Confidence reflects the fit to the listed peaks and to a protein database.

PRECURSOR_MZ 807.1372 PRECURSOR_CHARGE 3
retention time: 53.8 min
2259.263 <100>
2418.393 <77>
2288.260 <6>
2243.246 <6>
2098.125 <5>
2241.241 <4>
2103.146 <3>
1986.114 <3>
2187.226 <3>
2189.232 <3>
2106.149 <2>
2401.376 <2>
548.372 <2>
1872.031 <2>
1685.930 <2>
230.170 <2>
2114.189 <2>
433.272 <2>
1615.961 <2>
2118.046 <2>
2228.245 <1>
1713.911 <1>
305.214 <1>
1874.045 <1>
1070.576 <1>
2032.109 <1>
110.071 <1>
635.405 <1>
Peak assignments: {"y2": 548.37, "y3": 635.41, "y7": 1070.58, "y9": 1615.96, "y11": 1874.05, "b1": 433.27, "b9": 1685.93, "b11": 1872.03, "tag ion": 305.21}
Best hit: [+304.2071]-QIEELK[+304.2071]GQEVSPK[+304.2071], carrying a sodium ion in place of a proton (+21.982 Da) at an undetermined site
P(correct): 40%
Could also be: n/a
Precursor neutral mass: 2418.390 Da

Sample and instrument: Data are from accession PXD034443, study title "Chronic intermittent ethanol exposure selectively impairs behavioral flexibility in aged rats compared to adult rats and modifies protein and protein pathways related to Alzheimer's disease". The sample was prepared from Rattus norvegicus. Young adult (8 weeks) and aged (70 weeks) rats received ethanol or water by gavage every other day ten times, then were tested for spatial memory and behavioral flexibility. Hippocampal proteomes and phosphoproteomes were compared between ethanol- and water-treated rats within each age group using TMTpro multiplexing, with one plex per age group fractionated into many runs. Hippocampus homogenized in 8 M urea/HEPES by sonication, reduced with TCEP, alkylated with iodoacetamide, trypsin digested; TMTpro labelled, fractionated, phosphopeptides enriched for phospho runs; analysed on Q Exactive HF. Recorded for this sample: material: hippocampus; time: aged (70 weeks old at start); tmt mix: ethanol gavage and water gavage rats; fraction: 2. Protein digestion was performed with trypsin. Note that the instrument was Q Exactive HF.